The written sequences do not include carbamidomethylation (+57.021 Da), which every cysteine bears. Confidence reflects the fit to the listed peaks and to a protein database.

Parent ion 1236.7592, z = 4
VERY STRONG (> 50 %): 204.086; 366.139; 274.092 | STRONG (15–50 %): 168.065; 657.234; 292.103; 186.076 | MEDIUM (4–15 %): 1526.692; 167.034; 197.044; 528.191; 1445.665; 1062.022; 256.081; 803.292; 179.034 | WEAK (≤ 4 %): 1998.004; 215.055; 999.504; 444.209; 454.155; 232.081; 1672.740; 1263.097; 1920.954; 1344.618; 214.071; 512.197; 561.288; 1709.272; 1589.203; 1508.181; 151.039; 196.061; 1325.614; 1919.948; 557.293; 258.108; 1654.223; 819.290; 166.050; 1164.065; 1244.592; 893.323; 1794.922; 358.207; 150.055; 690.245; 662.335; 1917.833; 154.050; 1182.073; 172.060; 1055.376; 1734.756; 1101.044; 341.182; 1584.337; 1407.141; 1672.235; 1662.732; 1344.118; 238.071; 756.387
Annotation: 168.07 HexNAc-2H2O; 186.08 HexNAc-H2O; 204.09 HexNAc; 258.11 int(QE); 274.09 NeuAc-H2O; 292.10 NeuAc; 341.18 y3-NH3; 358.21 y3; 366.14 HexHexNAc; 444.21 b4; 512.20 HexHexNAcFuc; 528.19 Hex2HexNAc; 557.29 b5; 657.23 HexHexNAcNeuAc; 756.39 b7; 1062.02 Y1++; 1244.59 Y3++; 1325.61 Y4++; 1919.95 Y0; 1920.95 Y0 13C
Best match: SVQEIQATFFYFTPNK carrying about 3024 Da of N-glycan of unsettled composition, probability 90%

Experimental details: Enzyme: trypsin. Precursor fragmentation: HCD.